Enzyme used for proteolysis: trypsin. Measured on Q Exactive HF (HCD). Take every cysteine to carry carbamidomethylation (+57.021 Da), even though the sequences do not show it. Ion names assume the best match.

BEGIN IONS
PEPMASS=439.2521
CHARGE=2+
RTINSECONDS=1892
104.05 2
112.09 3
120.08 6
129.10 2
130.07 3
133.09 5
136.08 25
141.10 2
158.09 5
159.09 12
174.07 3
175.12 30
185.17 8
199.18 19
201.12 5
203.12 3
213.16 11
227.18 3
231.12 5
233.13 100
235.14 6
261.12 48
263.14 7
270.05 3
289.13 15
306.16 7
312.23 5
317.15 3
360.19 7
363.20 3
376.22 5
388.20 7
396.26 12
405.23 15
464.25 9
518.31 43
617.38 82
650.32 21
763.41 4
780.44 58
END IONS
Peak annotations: 175.12 [y1] | 306.16 [y2] | 405.23 [y3] | 518.31 [y4] | 617.38 [y5] | 780.44 [y6] | 261.12 [b2] | 360.19 [b3] | 158.09 [y1-NH3] | 289.13 [y2-NH3] | 388.20 [y3-NH3] | 233.13 [a2] | 185.17 [int(VI-CO)] | 203.12 [int(VM-CO)] | 213.16 [int(VI)] | 231.12 [int(VM)] | 235.14 [int(YV-CO)] | 263.14 [int(YV)] | 312.23 [int(VIV)] | 376.22 [int(YVI)] | 104.05 [imm. M] | 112.09 [imm. R-NH3] | 136.08 [imm. Y]
Candidate: PYVIVMR
Assignment confidence: 0.99
Close rivals: -
Precursor error: +0.6 ppm
Backbone bonds with an ion: 6 of 6
Observed mass: 876.490 Da
Stretches of unproven order: none